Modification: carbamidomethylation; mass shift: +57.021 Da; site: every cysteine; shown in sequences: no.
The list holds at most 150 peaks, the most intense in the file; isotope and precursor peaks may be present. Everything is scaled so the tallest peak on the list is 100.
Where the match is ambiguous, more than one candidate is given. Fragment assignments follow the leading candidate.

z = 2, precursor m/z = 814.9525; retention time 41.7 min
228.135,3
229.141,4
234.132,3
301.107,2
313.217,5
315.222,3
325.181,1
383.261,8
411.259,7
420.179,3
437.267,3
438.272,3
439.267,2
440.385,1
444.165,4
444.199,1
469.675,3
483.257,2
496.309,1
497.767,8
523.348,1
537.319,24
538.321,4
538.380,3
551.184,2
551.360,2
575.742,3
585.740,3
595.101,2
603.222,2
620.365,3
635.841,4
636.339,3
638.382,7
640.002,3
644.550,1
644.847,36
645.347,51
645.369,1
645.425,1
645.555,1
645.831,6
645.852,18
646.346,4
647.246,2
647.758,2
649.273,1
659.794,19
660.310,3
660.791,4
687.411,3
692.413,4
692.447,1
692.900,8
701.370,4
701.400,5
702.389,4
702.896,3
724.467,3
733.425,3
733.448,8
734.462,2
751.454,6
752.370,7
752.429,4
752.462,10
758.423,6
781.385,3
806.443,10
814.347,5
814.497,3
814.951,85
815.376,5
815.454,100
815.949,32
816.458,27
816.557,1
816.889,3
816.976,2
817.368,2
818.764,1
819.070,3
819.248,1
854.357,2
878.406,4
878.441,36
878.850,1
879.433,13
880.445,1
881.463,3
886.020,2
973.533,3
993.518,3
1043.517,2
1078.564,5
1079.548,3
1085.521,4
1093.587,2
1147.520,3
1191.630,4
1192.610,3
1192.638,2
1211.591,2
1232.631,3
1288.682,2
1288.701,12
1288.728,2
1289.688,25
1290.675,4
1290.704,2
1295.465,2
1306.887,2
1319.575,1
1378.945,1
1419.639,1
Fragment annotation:
228.135 → b3+
411.259 → int(IPIS)
537.319 → y4+
538.321 → y4+ iso1
551.360 → b6+
620.365 → b7-H2O+
635.841 → y11-H2O++
636.339 → y11-H2O++ iso1
638.382 → b7+
644.847 → y11++
645.347 → y11++ iso1
701.400 → y12++
733.448 → b8-H2O+
751.454 → b8+
781.385 → y6+
806.443 → prec-NH3++
814.951 → prec++
815.454 → prec++ iso1
815.949 → prec++ iso2
878.441 → y7+
973.533 → y8-H2O+
1078.564 → y9+
1191.630 → y10+
1192.638 → y10+ iso1
1288.701 → y11+
Plausible peptides: {"GGIIPISLPEDHRPK": "99%"}
Modified residues: none
Precursor error: -8.7 ppm
Cleavages seen: 8 of 14
Observed mass: 1627.890 Da

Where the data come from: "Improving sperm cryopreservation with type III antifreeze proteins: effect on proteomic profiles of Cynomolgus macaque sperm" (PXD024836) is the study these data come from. Experimental condition: organism: Macaca fascicularis; material: sperm. The enzyme used for digestion was trypsin. The instrument used was timsTOF Pro.